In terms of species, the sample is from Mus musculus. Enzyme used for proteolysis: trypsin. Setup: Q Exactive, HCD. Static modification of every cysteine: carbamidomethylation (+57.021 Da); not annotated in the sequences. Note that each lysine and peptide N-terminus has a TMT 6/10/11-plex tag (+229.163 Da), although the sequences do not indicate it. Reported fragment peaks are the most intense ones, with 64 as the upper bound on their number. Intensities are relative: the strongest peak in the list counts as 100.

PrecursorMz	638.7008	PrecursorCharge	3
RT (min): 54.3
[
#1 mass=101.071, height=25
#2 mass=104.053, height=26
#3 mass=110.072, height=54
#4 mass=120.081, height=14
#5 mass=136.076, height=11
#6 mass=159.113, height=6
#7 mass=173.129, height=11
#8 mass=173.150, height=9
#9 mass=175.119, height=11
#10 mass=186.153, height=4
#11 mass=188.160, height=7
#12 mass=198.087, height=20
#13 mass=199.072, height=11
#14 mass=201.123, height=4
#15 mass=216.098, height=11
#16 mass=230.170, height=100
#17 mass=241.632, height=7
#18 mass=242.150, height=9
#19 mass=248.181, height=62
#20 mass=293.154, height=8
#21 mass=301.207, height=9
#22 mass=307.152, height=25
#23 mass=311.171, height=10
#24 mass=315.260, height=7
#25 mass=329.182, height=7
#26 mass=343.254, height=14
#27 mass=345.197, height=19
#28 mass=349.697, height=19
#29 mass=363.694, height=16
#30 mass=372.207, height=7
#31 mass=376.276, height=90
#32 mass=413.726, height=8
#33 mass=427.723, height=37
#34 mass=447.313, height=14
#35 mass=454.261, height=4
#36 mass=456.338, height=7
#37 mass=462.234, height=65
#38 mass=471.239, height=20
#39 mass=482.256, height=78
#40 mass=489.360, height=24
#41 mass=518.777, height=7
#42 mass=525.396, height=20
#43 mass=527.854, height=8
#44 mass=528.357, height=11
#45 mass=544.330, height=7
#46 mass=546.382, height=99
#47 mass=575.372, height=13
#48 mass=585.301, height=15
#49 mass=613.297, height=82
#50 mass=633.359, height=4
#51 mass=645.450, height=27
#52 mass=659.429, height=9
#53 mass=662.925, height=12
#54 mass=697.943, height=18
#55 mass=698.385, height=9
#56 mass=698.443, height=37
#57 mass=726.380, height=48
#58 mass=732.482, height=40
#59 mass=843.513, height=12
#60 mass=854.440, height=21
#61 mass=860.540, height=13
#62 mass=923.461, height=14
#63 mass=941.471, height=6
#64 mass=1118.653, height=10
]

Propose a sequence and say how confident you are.
DHMIQSLQSVGLK 99%

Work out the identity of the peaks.
376.276 → y1
489.360 → y2
546.382 → y3
645.450 → y4
732.482 → y5
860.540 → y6
345.197 → b1
482.256 → b2
241.632 → b2^2+
613.297 → b3
307.152 → b3^2+
726.380 → b4
363.694 → b4^2+
854.440 → b5
427.723 → b5^2+
941.471 → b6
471.239 → b6^2+
843.513 → y6-NH3
923.461 → b6-H2O
462.234 → b6-H2O^2+
518.777 → b7-H2O^2+
454.261 → a2
585.301 → a3
698.385 → a4
173.129 → internal SL-CO
198.087 → internal QS-H2O
201.123 → internal SL
216.098 → internal QS
242.150 → internal IQ
311.171 → internal IQS-H2O
329.182 → internal IQS
101.071 → Q immonium
104.053 → M immonium
110.072 → H immonium
230.170 → cleaved tag

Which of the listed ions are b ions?
b1, b2, b3, b4, b5 and b6.